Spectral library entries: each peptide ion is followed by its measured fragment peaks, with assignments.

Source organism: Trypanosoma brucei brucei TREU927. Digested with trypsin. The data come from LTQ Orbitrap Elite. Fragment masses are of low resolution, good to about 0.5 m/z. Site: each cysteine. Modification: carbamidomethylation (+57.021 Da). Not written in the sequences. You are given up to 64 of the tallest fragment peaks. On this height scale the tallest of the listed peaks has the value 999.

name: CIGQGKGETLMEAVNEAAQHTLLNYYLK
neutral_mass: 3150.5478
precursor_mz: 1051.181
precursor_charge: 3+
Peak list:
499.2(152) <b5-NH3>
573.8(132)
586.5(207) <y4>
700.4(212) <y5>
813.5(474) <y6>
829.1(145)
839.7(179) <y14++>
850.5(224)
859.1(380)
860.1(247)
885.1(292)
896.4(150)
903.9(158)
910.6(141) <b25+++>
926.8(161) <y7>
927.6(195)
932.7(233)
940.7(205)
965.9(327)
988.5(135)
997.6(162)
998.7(180)
1009.6(200) <y8-H2O>
1012.4(764)
1027.5(808) <y8>
1028.7(339) <y8 iso1>
1029.5(145)
1033.6(330)
1034.6(134)
1039.7(175)
1063.3(186) <b20++>
1092.8(133)
1104.4(143)
1113.4(175)
1114.2(283)
1161.1(313)
1161.9(220)
1164.7(649) <y9>
1165.8(266) <y9 iso1>
1169.8(423)
1218.4(171)
1226.1(369) <y21++>
1226.8(152)
1235.2(196)
1254.1(247)
1262.9(999)
1263.7(489)
1266.5(146)
1273.2(149)
1274.6(186)
1275.5(261)
1276.7(185)
1284.0(418) <b24++>
1284.6(177)
1287.6(223) <b12-NH3>
1288.8(135)
1292.8(157) <y10>
1355.5(239)
1363.8(277) <y11>
1364.9(346) <b25++>
1435.0(197) <y12>
1435.9(160) <y12 iso1>
1438.0(135)
1473.5(136)
Match confidence: high